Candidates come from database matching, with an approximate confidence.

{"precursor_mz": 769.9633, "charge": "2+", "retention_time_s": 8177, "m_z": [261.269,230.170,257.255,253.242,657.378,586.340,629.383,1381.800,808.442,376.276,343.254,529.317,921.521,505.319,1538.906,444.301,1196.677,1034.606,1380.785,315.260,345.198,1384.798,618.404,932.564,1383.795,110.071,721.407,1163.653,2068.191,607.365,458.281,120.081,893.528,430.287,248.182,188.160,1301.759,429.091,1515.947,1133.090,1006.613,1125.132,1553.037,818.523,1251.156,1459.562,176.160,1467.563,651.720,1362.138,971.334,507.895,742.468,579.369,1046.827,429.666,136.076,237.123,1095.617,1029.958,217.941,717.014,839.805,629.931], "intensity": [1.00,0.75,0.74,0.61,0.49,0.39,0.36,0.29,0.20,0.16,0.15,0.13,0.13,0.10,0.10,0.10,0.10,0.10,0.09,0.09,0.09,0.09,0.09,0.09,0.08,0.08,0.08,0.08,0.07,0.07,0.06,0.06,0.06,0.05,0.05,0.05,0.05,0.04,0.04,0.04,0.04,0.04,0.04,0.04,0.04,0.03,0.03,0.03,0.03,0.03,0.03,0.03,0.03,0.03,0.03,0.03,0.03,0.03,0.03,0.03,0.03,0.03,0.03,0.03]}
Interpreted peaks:
376.28 y1
505.32 y2
618.40 y3
818.52 y5
932.56 y6
1095.62 y7
1196.68 y8
343.25 b1
444.30 b2
607.37 b3
721.41 b4
921.52 b6
1034.61 b7
1163.65 b8
315.26 a1
579.37 a3
893.53 a6
1006.61 a7
136.08 imm. Y
230.17 whole tag
Peptide candidates:
1. [TMT6plex]-ITYNLSIEK[TMT6plex] [0.40]
2. [TMT6plex]-ITYNLSEIK[TMT6plex] [0.35]

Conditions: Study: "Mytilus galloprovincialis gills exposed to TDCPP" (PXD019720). The biological material was derived from Mytilus galloprovincialis. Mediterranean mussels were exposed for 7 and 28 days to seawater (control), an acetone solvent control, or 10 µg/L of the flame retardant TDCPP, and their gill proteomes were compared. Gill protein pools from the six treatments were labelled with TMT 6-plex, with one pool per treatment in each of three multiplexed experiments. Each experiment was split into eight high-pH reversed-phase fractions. Recorded for this sample: run type: fraction series; material: gills; mixed conditions: control, solvent control (acetone) and TDCPP 10 µg/L at 7 and 28 days; extract: high pH reversed-phase peptide fraction; fraction: fraction 6. Peptides were produced with trypsin as the protease. Data acquired on LTQ Orbitrap Elite.